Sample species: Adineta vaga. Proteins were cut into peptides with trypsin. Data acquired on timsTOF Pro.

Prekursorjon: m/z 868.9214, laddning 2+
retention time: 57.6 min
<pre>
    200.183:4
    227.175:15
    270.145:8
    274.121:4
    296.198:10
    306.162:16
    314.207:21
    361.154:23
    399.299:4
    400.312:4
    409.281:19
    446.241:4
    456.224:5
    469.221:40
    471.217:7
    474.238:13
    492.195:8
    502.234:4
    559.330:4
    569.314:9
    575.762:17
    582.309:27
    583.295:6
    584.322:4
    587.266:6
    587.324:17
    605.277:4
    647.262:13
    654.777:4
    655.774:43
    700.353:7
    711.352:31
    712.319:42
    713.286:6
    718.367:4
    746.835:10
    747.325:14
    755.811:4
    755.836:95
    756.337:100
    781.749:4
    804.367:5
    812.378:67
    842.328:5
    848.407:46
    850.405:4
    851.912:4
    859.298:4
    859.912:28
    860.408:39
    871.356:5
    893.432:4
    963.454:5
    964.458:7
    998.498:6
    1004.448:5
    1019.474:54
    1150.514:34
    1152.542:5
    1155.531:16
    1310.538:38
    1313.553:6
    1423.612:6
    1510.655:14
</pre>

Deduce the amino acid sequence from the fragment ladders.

Precursor m/z 868.9214 at 2+ works out to 1735.828 Da neutral mass.

y fragments, read from the C-terminus, starting with one water and one proton (19.018):
y2 306.162: +287.144 = a gap that could be M + R, or T + W
y3 469.221: +163.059 = Y
y4 582.309: +113.088 = L/I
y5 711.352: +129.043 = E
y6 848.407: +137.055 = H
y8 1019.474: +171.067 = a gap that could be G + N
y9 1150.514: +131.040 = M
y10 1310.538: +160.024 = C(+57.02)
y12 1510.655: +200.117 = a gap that could be L/I + S, or T + V
Step from the final y ion to the whole peptide (MH+): 226.18 = a mass that would fit L/I + L/I

Series: b; read from: N-terminus; start: a proton (1.007):
b2 227.175: +226.168 = a mass that would fit L/I + L/I
b3 314.207: +87.032 = S
b5 587.324: +273.117 = a gap that could be C(+57.02) + L/I, or S + W
b6 718.367: +131.043 = M
b? 1155.531: +437.164 = a gap, not read here

Between the cleavages of b 314.207 and y 1310.538, by the precursor mass: 113.10 = L/I

From these steps alone: [226.168 Da]SLC[Carbamidomethyl]M[171.067 Da]HELY[287.144 Da]. I and L are not distinguished.

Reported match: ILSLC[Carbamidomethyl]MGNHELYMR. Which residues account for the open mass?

IL accounts for the 226.168 gap (calc. 226.168).
GN accounts for the 171.067 gap (calc. 171.064).
MR accounts for the 287.144 gap (calc. 287.142).
Whole peptide: calculated 1735.821 Da, measured 1735.828.

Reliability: 99%
Annotation: b2 = 227.18, internal LC[Carbamidomethyl] = 274.12, b3-H2O = 296.20, y2 = 306.16, b3 = 314.21, internal SLC[Carbamidomethyl] = 361.15, b4-H2O = 409.28, y3 = 469.22, internal LSLC[Carbamidomethyl] = 474.24, internal SLC[Carbamidomethyl]M = 492.20, a5 = 559.33, b5-H2O = 569.31, y9^2 = 575.76, y4 = 582.31, b5 = 587.32, y10-NH3^2 = 647.26, y10^2 = 655.77, b6-H2O = 700.35, y5 = 711.35, y11^2 = 712.32, b6 = 718.37, y12-H2O^2 = 746.84, y12-NH3^2 = 747.33, y12^2 = 755.84, y12^2 13C = 756.34, y13^2 = 812.38, y6 = 848.41, p-H2O^2 = 859.91, p-NH3^2 = 860.41, y8 = 1019.47, y9 = 1150.51, b10 = 1155.53, y10 = 1310.54, y12 = 1510.66